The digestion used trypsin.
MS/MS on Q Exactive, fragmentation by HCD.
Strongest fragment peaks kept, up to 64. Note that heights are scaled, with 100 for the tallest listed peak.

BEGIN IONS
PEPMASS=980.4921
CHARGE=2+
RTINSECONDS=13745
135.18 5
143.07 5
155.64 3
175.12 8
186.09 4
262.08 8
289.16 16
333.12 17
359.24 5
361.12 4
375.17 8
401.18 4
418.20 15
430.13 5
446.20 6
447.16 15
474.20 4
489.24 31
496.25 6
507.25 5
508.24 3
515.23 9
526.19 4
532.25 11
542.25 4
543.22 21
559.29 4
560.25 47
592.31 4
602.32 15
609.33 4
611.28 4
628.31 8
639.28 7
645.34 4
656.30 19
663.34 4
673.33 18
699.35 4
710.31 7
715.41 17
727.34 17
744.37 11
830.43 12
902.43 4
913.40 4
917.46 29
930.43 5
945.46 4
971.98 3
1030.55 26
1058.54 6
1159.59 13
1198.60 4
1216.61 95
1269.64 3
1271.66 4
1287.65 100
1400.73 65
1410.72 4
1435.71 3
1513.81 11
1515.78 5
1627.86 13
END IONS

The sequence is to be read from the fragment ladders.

At charge 2+, a precursor m/z of 980.4921 gives a neutral mass of 1958.970 Da.

For the y series, read from the C-terminus and start from water plus a proton (19.018):
y1 175.12: +156.10 = R
y2 289.16: +114.04 = N
y3 418.20: +129.04 = E
y4 489.24: +71.04 = A
y5 602.32: +113.08 = L/I
y6 715.41: +113.09 = L/I
y7 830.43: +115.02 = D
y8 917.46: +87.03 = S
y9 1030.55: +113.09 = L/I
y10 1159.59: +129.04 = E
y11 1216.61: +57.02 = G
y12 1287.65: +71.04 = A
y13 1400.73: +113.08 = L/I
y14 1513.81: +113.08 = L/I
y15 1627.86: +114.05 = N
Spacing between the final y ion and MH+: 332.12 = a gap, not read here

b series, N-terminal end first, starting from the mass of a proton (1.007):
b2 186.09: +185.08 = a mass that would fit A + N, or G + Q
b3 333.12: +147.03 = M(+15.99)
b4 447.16: +114.04 = N
b5 560.25: +113.09 = L/I
b6 673.33: +113.08 = L/I
b7 744.37: +71.04 = A
b? 930.43: +186.06 = a mass that would fit W, or A + D, or E + G

What the steps support is [185.08 Da]M[Oxidation]NLLAGELSDLLAENR; they leave the rest open. L stands for leucine or isoleucine, which have the same mass.

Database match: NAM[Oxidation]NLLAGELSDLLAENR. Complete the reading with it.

The gap of 185.08 is NA, calculated 185.080.
Calculated mass 1958.973 Da; observed 1958.970 Da.

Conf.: high, 99%
What each peak is:
175.12,y1
289.16,y2
418.20,y3
489.24,y4
602.32,y5
715.41,y6
830.43,y7
917.46,y8
1030.55,y9
1159.59,y10
1216.61,y11
1287.65,y12
1400.73,y13
1513.81,y14
1627.86,y15
186.09,b2
333.12,b3
447.16,b4
560.25,b5
673.33,b6
744.37,b7
930.43,b9
1198.60,y11-H2O
1269.64,y12-H2O
430.13,b4-NH3
496.25,b5-CH4SO
543.22,b5-NH3
609.33,b6-CH4SO
656.30,b6-NH3
727.34,b7-NH3
913.40,b9-NH3
532.25,a5
645.34,a6
902.43,a9
971.98,precursor-NH3 2+
262.08,int. M[Oxidation]N
375.17,int. M[Oxidation]NL
446.20,int. AM[Oxidation]NL